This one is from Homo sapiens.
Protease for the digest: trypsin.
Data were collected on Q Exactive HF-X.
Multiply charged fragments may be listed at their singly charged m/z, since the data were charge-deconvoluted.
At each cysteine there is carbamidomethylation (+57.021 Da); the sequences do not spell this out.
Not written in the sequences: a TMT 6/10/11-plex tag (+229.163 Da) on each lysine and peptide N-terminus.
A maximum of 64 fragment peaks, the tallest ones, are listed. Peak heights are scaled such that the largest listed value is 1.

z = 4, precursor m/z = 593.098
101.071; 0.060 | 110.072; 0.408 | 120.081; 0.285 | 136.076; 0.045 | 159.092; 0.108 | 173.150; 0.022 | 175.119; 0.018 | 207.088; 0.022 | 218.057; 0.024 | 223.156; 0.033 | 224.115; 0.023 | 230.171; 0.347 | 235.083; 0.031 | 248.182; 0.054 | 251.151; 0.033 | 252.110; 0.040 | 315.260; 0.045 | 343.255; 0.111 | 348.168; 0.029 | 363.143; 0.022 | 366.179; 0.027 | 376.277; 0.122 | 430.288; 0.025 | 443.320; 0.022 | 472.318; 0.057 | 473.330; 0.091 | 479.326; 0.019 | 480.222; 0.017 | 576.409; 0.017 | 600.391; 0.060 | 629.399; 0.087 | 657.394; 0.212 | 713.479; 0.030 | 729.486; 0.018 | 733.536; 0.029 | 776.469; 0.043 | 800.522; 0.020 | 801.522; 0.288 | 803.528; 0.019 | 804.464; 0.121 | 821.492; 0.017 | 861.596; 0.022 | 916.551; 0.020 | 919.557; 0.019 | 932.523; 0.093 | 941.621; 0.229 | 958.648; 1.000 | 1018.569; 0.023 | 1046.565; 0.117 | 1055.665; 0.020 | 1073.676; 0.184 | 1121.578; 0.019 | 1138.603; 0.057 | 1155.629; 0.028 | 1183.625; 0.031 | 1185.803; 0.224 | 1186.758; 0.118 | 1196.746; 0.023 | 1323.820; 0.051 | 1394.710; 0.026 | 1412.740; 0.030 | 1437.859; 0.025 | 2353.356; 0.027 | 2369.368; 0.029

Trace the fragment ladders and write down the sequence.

The precursor ion at m/z 593.098 carries charge 4+, so its neutral mass is 2368.363 Da.

Start at 19.018 (water plus a proton) and follow the y series from the C-terminus:
y1 376.277: +357.259 = K(+229.16)
y2 733.536: +357.259 = K(+229.16)
y3 861.596: +128.060 = Q
y4 958.648: +97.052 = P
y5 1073.676: +115.028 = D
y6 1186.758: +113.082 = L/I
y7 1323.820: +137.062 = H
y8 1437.859: +114.039 = N
From the last y ion to the whole peptide (MH+): 931.51 = residues left unassigned

b ions read from the N-terminal end; the starting point is a proton (1.007):
b1 343.255: +342.248 = L/I with the terminal +229.16
b3 657.394: +314.139 = a gap (could be Q + W, in either order)
b4 804.464: +147.070 = F
b5 932.523: +128.059 = Q
b6 1046.565: +114.042 = N
b7 1183.625: +137.060 = H

The steps fix L{314.139}FQNHLDPQKK, where a mass stands for residues that they leave open. L stands for leucine or isoleucine, which have the same mass.

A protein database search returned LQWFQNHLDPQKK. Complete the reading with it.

- QW: calculated 314.138, observed 314.139
Its calculated mass is 2368.362 Da, and the precursor gives 2368.363.

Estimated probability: 99%
Interpreted peaks: 958.648 [y4], 110.072 [H immonium], 230.171 [whole tag], 120.081 [F immonium], 941.621 [y4-17], 657.394 [b3], 1073.676 [y5], 376.277 [y1], 804.464 [b4], 1186.758 [y6], 1046.565 [b6], 343.255 [b1], 159.092 [W immonium], 932.523 [b5], 629.399 [a3], 101.071 [Q immonium], 1323.820 [y7], 315.260 [a1], 776.469 [a4], 252.110 [internal-NH], 223.156 [internal-HL-28], 251.151 [internal-HL], 1183.625 [b7], 2369.368 [precursor], 733.536 [y2], 1155.629 [a7], 366.179 [internal-HLD], 1394.710 [b9-17], 1437.859 [y8], 1018.569 [a6], 224.115 [internal-NH-28], 861.596 [y3], 443.320 [a2], 1055.665 [y5-18], 480.222 [internal-NHLD]